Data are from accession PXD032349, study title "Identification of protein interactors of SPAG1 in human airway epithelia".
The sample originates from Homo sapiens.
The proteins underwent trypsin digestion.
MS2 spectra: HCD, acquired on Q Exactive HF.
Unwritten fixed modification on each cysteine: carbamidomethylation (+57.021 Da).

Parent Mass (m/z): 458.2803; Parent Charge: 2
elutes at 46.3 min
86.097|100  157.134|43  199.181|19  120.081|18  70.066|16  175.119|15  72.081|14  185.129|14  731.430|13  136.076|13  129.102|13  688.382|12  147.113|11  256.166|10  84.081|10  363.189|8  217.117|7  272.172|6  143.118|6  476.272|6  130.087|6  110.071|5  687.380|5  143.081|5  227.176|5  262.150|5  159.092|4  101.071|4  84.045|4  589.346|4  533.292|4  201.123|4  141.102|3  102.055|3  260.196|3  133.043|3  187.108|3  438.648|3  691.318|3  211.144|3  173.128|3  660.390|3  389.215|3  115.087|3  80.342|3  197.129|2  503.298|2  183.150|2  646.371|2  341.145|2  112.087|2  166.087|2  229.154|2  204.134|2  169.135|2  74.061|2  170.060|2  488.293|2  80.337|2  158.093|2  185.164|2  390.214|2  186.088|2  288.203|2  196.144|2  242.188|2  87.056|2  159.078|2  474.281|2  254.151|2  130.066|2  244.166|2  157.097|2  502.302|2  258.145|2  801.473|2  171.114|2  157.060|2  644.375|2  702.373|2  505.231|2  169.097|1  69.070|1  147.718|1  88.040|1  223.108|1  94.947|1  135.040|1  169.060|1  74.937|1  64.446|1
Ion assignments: 147.113 = y1; 363.189 = y3; 476.272 = y4; 660.390 = y6; 731.430 = y7; 185.129 = b2; 256.166 = b3; 129.102 = y1-H2O; 130.087 = y1-NH3; 258.145 = y2-H2O; 157.134 = a2; 115.087 = internal AA-CO; 143.081 = internal AA; 173.128 = internal IS-CO; 199.181 = internal LI-CO; 201.123 = internal IS; 227.176 = internal LI; 84.045 = E-H2O immonium; 84.081 = K-NH3 immonium; 86.097 = L/I immonium; 102.055 = E immonium
Match: AIAALISEK (99%)
Formula: C41H74N10O13
Bonds covered: 5 of 8
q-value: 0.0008
Protein match: DnaJ homolog subfamily C member 10 (DNAJC10, Q8IXB1)
Position in protein: 770-778
Measured neutral mass: 914.546 Da